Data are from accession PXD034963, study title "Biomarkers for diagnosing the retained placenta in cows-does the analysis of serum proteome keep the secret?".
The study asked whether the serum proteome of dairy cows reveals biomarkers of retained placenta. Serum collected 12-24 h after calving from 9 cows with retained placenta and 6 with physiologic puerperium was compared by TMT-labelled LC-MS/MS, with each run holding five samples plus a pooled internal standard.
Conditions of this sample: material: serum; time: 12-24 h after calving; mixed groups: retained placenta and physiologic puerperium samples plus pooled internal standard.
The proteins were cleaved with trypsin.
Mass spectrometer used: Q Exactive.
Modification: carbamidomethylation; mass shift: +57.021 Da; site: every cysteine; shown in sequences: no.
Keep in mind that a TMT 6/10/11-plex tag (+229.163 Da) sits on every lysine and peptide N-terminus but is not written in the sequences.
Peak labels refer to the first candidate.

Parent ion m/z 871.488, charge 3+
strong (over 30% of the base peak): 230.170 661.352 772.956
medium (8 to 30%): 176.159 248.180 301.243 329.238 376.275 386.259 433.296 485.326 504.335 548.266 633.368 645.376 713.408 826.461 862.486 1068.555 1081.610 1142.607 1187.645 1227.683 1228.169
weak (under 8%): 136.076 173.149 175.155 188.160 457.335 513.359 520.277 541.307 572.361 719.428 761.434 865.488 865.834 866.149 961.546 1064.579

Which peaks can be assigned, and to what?
376.275: y1; 504.335: y2; 633.368: y3; 761.434: y4; 862.486: y5; 961.546: y6; 1187.645: y8; 772.956: y9^2; 1064.579: y14^2; 1142.607: y16^2; 329.238: b1; 386.259: b2; 485.326: b3; 572.361: b4; 719.428: b5; 1068.555: b8; 713.408: b9^2; 826.461: b11^2; 301.243: a1; 457.335: a3; 865.488: p-H2O^3; 136.076: imm(Y); 230.170: whole tag

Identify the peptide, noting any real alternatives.
VGVSFYADKPEVTQEQK
Match confidence: almost certain

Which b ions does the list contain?
b1, b2, b3, b4, b5, b8, b9 and b11.